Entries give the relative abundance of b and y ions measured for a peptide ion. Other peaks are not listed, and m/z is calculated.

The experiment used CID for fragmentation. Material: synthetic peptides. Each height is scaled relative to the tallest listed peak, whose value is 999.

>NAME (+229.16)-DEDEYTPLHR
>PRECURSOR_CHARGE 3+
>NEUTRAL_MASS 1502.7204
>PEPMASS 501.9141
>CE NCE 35
m/z | intensità | assegnazione
175.119 | 60 | y1
261.661 | 260 | y4++
312.178 | 200 | y2
393.716 | 70 | y6++
425.262 | 100 | y3
458.238 | 110 | y7++
474.240 | 60 | b2
515.751 | 10 | y8++
522.315 | 999 | y4
580.273 | 30 | y9++
589.267 | 200 | b3
623.362 | 190 | y5
665.312 | 50 | b9++
718.309 | 490 | b4
786.426 | 40 | y6
881.373 | 280 | b5
982.420 | 110 | b6

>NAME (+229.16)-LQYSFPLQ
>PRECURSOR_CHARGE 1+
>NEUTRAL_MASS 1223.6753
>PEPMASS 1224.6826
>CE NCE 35
m/z | intensità | assegnazione
357.213 | 10 | y3
471.313 | 110 | b2
504.282 | 10 | y4
634.376 | 190 | b3
721.408 | 430 | b4
868.477 | 999 | b5
882.436 | 30 | y7
965.529 | 70 | b6
1078.613 | 480 | b7

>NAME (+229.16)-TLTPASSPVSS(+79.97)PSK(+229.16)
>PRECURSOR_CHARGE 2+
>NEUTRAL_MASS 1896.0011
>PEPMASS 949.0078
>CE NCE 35
m/z | intensità | assegnazione
331.218 | 50 | b1
376.276 | 190 | y1
444.302 | 130 | b2
463.308 | 50 | y2
545.350 | 549 | b3
560.361 | 999 | y3
642.402 | 10 | b4
676.837 | 30 | y11++
713.440 | 120 | b5
727.359 | 30 | y4
783.903 | 20 | y13++
800.472 | 130 | b6
814.391 | 70 | y5
887.504 | 330 | b7
913.459 | 70 | y6
1010.512 | 140 | y7
1083.625 | 200 | b9
1097.544 | 50 | y8
1170.657 | 200 | b10
1184.576 | 40 | y9
1255.613 | 110 | y10
1337.655 | 40 | b11
1352.666 | 230 | y11
1453.714 | 40 | y12
1521.740 | 20 | b13
1566.798 | 10 | y13

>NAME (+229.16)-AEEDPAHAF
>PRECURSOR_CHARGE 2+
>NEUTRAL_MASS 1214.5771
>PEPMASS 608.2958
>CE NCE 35
m/z | intensità | assegnazione
374.182 | 100 | y3
430.250 | 20 | b2
490.238 | 879 | b7++
525.756 | 759 | b8++
542.272 | 549 | y5
559.292 | 40 | b3
657.299 | 20 | y6
674.319 | 999 | b4
842.409 | 360 | b6
979.468 | 20 | b7

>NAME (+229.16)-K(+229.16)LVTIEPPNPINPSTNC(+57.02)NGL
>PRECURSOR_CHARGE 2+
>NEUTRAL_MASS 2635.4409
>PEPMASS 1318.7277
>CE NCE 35
m/z | intensità | assegnazione
577.240 | 10 | y5
587.428 | 70 | b1
678.288 | 10 | y6
700.512 | 60 | b2
799.581 | 130 | b3
831.024 | 10 | b11++
862.372 | 330 | y8
888.045 | 20 | b12++
900.628 | 100 | b4
976.415 | 100 | y9
1013.712 | 230 | b5
1087.633 | 20 | b16++
1142.755 | 999 | b6
1167.648 | 10 | b17++
1186.552 | 170 | y11
1224.670 | 30 | b18++
1239.808 | 50 | b7
1253.180 | 10 | b19++
1300.595 | 20 | y12
1397.648 | 30 | y13
1450.903 | 260 | b9
1494.701 | 519 | y14
1623.743 | 40 | y15
1661.040 | 180 | b11
1775.083 | 330 | b12
1837.875 | 20 | y17

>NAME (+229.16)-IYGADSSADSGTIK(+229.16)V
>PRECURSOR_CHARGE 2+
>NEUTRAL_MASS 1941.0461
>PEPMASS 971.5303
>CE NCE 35
m/z | intensità | assegnazione
343.254 | 143 | b1
506.318 | 143 | b2
563.339 | 88 | b3
588.428 | 11 | y3
597.332 | 22 | y10++
634.376 | 154 | b4
689.476 | 44 | y4
690.364 | 22 | y12++
718.875 | 33 | y13++
746.497 | 132 | y5
749.403 | 999 | b5
800.407 | 66 | y14++
833.529 | 922 | y6
836.435 | 263 | b6
912.991 | 571 | b14++
923.467 | 132 | b7
948.556 | 373 | y7
994.504 | 88 | b8
1019.593 | 66 | y8
1106.625 | 154 | y9
1109.531 | 812 | b9
1193.657 | 779 | y10
1196.563 | 99 | b10
1253.585 | 77 | b11
1308.684 | 198 | y11
1354.632 | 22 | b12
1379.722 | 55 | y12
1436.743 | 176 | y13
1599.806 | 406 | y14

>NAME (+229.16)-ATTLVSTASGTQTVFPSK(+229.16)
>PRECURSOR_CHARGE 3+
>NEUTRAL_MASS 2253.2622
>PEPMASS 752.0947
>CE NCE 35
m/z | intensità | assegnazione
280.684 | 11 | y3++
301.207 | 11 | b1
354.218 | 21 | y4++
376.276 | 86 | y1
454.276 | 11 | y6++
463.308 | 32 | y2
503.303 | 11 | b3
560.361 | 859 | y3
568.829 | 21 | y8++
597.340 | 11 | y9++
616.387 | 54 | b4
640.856 | 21 | y10++
676.375 | 11 | y11++
707.429 | 999 | y4
715.455 | 494 | b5
726.898 | 32 | y12++
770.414 | 11 | y13++
802.487 | 43 | b6
806.497 | 172 | y5
819.949 | 11 | y14++
876.491 | 11 | y15++
903.535 | 32 | b7
907.545 | 75 | y6
927.015 | 11 | y16++
974.572 | 118 | b8
1035.604 | 11 | y7
1061.604 | 43 | b9
1118.625 | 21 | b10
1219.673 | 32 | b11
1347.732 | 54 | b12

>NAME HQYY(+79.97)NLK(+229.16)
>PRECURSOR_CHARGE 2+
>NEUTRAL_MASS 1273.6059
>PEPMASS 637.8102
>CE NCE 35
m/z | intensità | assegnazione
266.125 | 230 | b2
336.613 | 20 | b4++
376.276 | 539 | y1
393.634 | 50 | b5++
423.720 | 30 | y4++
429.188 | 60 | b3
450.176 | 20 | b6++
489.360 | 140 | y2
505.251 | 80 | y5++
569.281 | 230 | y6++
603.403 | 190 | y3
672.218 | 60 | b4
786.261 | 60 | b5
846.432 | 290 | y4
899.345 | 130 | b6
1009.496 | 999 | y5

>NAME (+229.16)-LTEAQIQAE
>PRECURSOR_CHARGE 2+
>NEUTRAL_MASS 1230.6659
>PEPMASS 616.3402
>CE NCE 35
m/z | intensità | assegnazione
219.098 | 269 | y2
343.254 | 38 | b1
347.156 | 346 | y3
444.302 | 231 | b2
460.240 | 307 | y4
573.345 | 231 | b3
588.299 | 115 | y5
644.382 | 115 | b4
659.336 | 77 | y6
772.440 | 730 | b5
885.524 | 999 | b6
1013.583 | 884 | b7
1084.620 | 38 | b8

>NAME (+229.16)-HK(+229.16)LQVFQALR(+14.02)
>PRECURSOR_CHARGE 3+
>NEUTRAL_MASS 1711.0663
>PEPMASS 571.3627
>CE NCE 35
m/z | intensità | assegnazione
189.135 | 170 | y1
302.219 | 90 | y2
362.747 | 250 | b2++
367.229 | 100 | b1
373.256 | 100 | y3
374.229 | 20 | y6++
419.289 | 220 | b3++
438.259 | 50 | y7++
483.318 | 450 | b4++
494.801 | 60 | y8++
501.314 | 110 | y4
532.853 | 330 | b5++
606.387 | 210 | b6++
648.383 | 230 | y5
670.416 | 619 | b7++
673.430 | 420 | y9++
705.935 | 999 | b8++
724.487 | 20 | b2
747.451 | 200 | y6
762.477 | 350 | b9++
837.571 | 20 | b3
875.510 | 110 | y7
988.594 | 100 | y8

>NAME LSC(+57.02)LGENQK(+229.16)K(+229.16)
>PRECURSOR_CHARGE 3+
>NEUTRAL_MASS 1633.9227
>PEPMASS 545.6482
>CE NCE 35
m/z | intensità | assegnazione
201.123 | 20 | b2
361.154 | 80 | b3
367.270 | 140 | y2++
376.276 | 190 | y1
431.300 | 130 | y3++
474.238 | 160 | b4
488.321 | 240 | y4++
531.260 | 70 | b5
552.843 | 110 | y5++
581.353 | 999 | y6++
630.334 | 90 | b9++
637.895 | 390 | y7++
660.302 | 30 | b6
717.911 | 300 | y8++
733.534 | 10 | y2
761.427 | 100 | y9++
774.345 | 20 | b7
902.404 | 20 | b8

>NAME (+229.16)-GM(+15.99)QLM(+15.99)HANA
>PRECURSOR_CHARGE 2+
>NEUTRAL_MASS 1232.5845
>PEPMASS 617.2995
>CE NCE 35
m/z | intensità | assegnazione
412.194 | 129 | y4
434.227 | 64 | b2
480.236 | 548 | b6++
515.754 | 870 | b7++
559.229 | 97 | y5
562.286 | 64 | b3
572.776 | 999 | b8++
675.370 | 64 | b4
822.405 | 226 | b5
959.464 | 64 | b6

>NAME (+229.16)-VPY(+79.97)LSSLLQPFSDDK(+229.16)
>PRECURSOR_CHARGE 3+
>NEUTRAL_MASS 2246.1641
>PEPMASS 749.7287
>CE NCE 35
m/z | intensità | assegnazione
329.239 | 30 | b1
347.184 | 10 | y4++
376.276 | 450 | y1
420.719 | 30 | y5++
426.291 | 30 | b2
469.245 | 899 | y6++
491.303 | 90 | y2
533.274 | 260 | y7++
589.816 | 110 | y8++
606.330 | 160 | y3
646.358 | 100 | y9++
669.321 | 80 | b3
689.874 | 110 | y10++
693.362 | 490 | y4
733.390 | 340 | y11++
782.405 | 50 | b4
789.932 | 20 | y12++
840.430 | 90 | y5
869.437 | 70 | b5
911.447 | 40 | y13++
937.483 | 999 | y6
956.469 | 80 | b6
959.974 | 30 | y14++
1065.541 | 110 | y7
1069.553 | 200 | b7
1178.625 | 20 | y8
1182.637 | 150 | b8
1310.696 | 340 | b9

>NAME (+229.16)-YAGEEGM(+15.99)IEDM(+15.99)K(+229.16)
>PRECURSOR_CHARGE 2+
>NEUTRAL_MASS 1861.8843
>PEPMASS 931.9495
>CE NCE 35
m/z | intensità | assegnazione
523.311 | 799 | y2
650.335 | 400 | b4
779.377 | 400 | b5
1340.588 | 999 | b10